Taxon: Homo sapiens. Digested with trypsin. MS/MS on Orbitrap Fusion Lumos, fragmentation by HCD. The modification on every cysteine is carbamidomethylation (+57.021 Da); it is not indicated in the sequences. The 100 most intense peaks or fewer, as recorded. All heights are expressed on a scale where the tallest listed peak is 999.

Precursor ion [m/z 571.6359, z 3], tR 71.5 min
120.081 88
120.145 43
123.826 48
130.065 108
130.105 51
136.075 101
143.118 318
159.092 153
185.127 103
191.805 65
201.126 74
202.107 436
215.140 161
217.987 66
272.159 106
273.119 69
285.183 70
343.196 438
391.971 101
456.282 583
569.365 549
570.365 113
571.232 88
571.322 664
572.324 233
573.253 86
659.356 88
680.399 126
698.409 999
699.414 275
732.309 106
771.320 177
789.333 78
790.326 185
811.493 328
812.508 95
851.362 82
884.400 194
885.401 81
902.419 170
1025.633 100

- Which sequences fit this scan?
  GLGTDEDTLIEILASR(+10.01) (almost certain)

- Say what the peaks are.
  [(143.118, "a(2)"), (185.127, "y(1)"), (215.140, "int TL"), (272.159, "y(2)"), (285.183, "y(5)++"), (343.196, "y(3)"), (456.282, "y(4)"), (569.365, "y(5)"), (570.365, "y(5) M+1"), (573.253, "b(6)"), (680.399, "y(6)-H2O"), (698.409, "y(6)"), (699.414, "y(6) M+1"), (771.320, "b(8)-H2O"), (789.333, "b(8)"), (811.493, "y(7)"), (884.400, "b(9)-H2O"), (885.401, "b(9)-H2O M+1"), (902.419, "b(9)"), (1025.633, "y(9)")]

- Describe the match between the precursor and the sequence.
  -0.5 ppm, based on a calculated m/z of 571.6362.

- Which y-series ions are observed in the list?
  y1, y2, y3, y4, y5, y6, y7 and y9.

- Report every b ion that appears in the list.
  b6, b8 and b9.

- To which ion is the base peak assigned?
  The ion y(6) accounts for m/z 698.409: the last 6 residues (EILASR), charge 1+.